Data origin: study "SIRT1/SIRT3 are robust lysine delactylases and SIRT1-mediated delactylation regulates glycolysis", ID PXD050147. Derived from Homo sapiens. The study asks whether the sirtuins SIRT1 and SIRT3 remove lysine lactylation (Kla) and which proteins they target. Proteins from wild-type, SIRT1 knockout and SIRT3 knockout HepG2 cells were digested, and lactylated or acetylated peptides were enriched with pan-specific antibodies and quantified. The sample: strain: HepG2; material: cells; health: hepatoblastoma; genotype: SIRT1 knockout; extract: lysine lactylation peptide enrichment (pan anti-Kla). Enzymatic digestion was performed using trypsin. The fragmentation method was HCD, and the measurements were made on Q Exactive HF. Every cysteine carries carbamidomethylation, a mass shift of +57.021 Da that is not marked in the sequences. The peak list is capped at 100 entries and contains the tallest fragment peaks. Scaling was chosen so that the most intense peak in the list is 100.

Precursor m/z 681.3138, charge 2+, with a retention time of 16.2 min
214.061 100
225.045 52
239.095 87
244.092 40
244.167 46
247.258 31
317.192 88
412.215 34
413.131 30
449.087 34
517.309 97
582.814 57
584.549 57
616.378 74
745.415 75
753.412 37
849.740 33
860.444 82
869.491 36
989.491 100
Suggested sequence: ADGEEDEVK(+72.02)AAR 90%
PTMs: lactylation on K9; Share of listed intensity explained: 47%; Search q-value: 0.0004; From protein: Spliceosome associated factor 3, U4/U6 recycling protein (SART3, Q15020); Measured neutral mass: 1360.613 Da; Order not shown by the fragments: A1-G3, A10-R12
Annotated peaks: 317.192 -> y3, 517.309 -> y4, 616.378 -> y5, 745.415 -> y6, 860.444 -> y7, 989.491 -> y8, 244.092 -> b3